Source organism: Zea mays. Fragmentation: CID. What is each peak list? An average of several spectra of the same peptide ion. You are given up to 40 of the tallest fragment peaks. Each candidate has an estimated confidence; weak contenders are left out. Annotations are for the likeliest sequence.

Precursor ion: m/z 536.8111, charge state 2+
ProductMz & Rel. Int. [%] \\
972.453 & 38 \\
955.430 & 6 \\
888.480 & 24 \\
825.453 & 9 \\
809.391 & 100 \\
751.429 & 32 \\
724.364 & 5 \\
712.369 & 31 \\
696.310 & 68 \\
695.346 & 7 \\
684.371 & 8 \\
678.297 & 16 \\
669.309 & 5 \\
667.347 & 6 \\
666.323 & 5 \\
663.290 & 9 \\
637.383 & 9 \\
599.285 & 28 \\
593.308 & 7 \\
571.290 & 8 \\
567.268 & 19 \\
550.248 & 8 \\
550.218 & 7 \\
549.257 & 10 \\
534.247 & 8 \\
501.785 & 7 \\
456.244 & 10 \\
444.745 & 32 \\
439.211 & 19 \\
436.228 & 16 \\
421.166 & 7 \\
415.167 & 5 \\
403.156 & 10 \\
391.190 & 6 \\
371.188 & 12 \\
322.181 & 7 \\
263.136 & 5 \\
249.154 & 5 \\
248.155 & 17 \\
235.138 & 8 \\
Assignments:
248.155  y2 +TK
637.383  y5 +YLI
751.429  y6 +N
888.480  y7 +H
444.745  y7^2+
322.181  b3 +ALH
436.228  b4 +N
599.285  b5 +Y
712.369  b6 +L
825.453  b7 +I
695.346  b6-17
571.290  a5
684.371  a6
391.190  internal NYL
415.167  internal HNY
249.154  y2 13C
Best hit: ALHNYLITK
Match confidence: secure
Modifications: none | Formula: C50H81N13O13 | Residues the ladder does not order: A1-L2, T8-K9